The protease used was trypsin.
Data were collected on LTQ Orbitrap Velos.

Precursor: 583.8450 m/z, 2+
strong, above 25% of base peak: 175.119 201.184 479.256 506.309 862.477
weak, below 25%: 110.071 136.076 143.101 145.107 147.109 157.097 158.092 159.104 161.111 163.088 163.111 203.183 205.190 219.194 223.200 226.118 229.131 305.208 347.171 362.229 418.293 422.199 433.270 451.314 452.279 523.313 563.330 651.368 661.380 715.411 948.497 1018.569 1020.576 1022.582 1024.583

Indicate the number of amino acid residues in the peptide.
7 residues.

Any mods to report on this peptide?
Yes, report an iTRAQ 8-plex tag on the N-terminus.

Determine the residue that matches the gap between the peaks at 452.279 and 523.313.
Difference 71.034, in line with alanine (A) (residue mass 71.037).

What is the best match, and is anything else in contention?
(itraq8)-FAQLVER
Confidence in the match: 95%

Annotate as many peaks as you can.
{"158.092": "y1-NH3", "175.119": "y1", "452.279": "b1", "523.313": "b2", "651.368": "b3", "715.411": "y6"}